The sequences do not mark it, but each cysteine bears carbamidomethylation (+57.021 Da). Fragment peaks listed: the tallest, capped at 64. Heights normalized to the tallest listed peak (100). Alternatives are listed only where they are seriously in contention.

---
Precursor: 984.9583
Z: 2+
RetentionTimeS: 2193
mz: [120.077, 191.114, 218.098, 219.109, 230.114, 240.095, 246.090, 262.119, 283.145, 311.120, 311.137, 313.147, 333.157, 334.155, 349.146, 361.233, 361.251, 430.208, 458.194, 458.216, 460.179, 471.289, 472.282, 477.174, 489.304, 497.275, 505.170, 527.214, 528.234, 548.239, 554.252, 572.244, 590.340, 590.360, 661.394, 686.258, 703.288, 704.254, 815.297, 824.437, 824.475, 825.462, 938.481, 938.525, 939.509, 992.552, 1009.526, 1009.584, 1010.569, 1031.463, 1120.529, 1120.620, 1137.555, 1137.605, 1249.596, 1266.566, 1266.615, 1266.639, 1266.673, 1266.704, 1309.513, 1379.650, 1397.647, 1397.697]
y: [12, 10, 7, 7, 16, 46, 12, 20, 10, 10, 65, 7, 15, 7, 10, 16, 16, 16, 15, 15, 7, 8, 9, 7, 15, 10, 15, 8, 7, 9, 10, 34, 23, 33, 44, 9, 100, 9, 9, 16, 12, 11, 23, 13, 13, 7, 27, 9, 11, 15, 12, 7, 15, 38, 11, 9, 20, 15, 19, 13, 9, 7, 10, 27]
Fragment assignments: 361.251 is y3 | 489.304 is y4 | 590.360 is y5 | 661.394 is y6 | 824.437 is y7 | 938.481 is y8 | 1009.526 is y9 | 1137.605 is y10 | 1266.639 is y11 | 1397.697 is y12 | 240.095 is b2 | 311.137 is b3 | 572.244 is b5 | 703.288 is b6 | 471.289 is y4-H2O | 472.282 is y4-NH3 | 1249.596 is y11-NH3 | 1379.650 is y12-H2O | 686.258 is b6-NH3 | 815.297 is b7-NH3 | 283.145 is a3 | 218.098 is NM-CO internal | 230.114 is TQ internal | 246.090 is NM internal | 262.119 is FN internal | 333.157 is AFN internal
Sequences that fit:
1) (-17.03)-QQAFNMEQANYATQTLK, probability 0.99
Modified residues: cyclisation to pyroglutamate on the N-terminus
Molecular formula: C85H129N23O29S
Precursor error: -1.4 ppm
Intensity explained: 59%
Bond coverage: 12 of 16
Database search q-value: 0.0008
Measured neutral mass: 1967.902 Da

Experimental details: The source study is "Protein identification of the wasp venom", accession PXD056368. Protein cleavage by trypsin. These spectra were measured on TripleTOF 5600+.